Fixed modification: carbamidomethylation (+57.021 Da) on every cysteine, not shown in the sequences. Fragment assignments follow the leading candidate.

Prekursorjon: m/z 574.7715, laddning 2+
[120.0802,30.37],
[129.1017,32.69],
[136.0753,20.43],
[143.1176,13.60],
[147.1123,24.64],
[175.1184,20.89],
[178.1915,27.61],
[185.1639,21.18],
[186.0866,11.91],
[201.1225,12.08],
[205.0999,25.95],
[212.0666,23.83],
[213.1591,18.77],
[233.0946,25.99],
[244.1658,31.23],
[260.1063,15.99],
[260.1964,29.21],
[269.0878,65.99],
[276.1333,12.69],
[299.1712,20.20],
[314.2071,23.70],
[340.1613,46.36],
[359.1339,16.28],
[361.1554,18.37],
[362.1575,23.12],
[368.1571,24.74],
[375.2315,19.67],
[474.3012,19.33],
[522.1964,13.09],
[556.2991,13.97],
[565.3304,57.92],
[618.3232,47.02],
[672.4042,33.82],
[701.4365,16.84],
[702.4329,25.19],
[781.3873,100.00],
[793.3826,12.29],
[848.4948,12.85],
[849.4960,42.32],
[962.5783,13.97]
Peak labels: 129.1017 is y1-H2O, 136.0753 is imm. Y, 147.1123 is y1, 212.0666 is b3, 260.1964 is y2, 269.0878 is b4, 340.1613 is a5, 359.1339 is internal GWD, 368.1571 is b5, 522.1964 is internal YGWD, 618.3232 is y5, 781.3873 is y6
Best candidate: GN[Ammonia-loss]GGVYGWDLK
How sure: fair, 70%
Lower-ranked matches: another sequence or form [speculative, 30%]
Precursor neutral mass: 1147.528 Da

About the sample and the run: Species of origin: Homo sapiens. Conditions of this sample: material: retinal pigment epithelium, organelle-enriched fraction; clinical group: no AMD (Minnesota Grading System stage 1). Peptides were produced with trypsin as the protease. Note that the instrument was Orbitrap Fusion Lumos.